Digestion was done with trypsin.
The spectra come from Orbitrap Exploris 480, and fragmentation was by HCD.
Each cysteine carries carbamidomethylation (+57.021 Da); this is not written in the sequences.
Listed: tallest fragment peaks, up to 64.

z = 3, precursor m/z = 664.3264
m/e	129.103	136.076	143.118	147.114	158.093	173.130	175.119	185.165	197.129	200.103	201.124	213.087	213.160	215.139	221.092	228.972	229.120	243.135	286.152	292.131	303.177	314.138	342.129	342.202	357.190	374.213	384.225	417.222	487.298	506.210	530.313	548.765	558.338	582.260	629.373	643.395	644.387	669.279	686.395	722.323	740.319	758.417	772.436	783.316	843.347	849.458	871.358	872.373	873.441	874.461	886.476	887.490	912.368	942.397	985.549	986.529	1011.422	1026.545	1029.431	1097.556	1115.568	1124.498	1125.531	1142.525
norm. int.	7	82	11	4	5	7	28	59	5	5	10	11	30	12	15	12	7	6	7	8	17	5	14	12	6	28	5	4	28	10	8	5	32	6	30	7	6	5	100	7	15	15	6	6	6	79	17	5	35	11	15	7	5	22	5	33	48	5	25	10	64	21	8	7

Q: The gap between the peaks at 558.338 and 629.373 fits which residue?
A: The peaks are 71.035 apart, matching alanine (A) with residue mass 71.037.

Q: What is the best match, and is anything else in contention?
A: VESEHSAMASIYGAALAGAR
Confidence in the match: very high

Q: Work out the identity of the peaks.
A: 686.395 y(8); 136.076 Imm-Y; 849.458 y(9); 1011.422 b(10)-H2O; 558.338 y(6); 629.373 y(7); 374.213 y(4); 175.119 y(1); 487.298 y(5); 1029.431 b(10); 942.397 b(9); 1124.498 b(11)-H2O; 303.177 y(3); 871.358 b(8); 740.319 b(7); 221.092 YG internal; 506.210 b(10)-H2O++; 201.124 a(2); 292.131 YGA internal; 1142.525 b(11); 722.323 b(7)-H2O; 286.152 y(3)-NH3; 229.120 b(2); 357.190 y(4)-NH3; 582.260 b(5); 200.103 GAA internal; 669.279 b(6); 158.093 y(1)-NH3

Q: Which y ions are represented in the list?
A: y1, y3, y4, y5, y6, y7, y8 and y9.

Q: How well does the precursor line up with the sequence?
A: The m/z calculates to 664.3266, so the error is -0.2 ppm.

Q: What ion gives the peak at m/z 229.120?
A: It is b(2) at m/z 229.120: the first 2 residues (VE), charge 1+.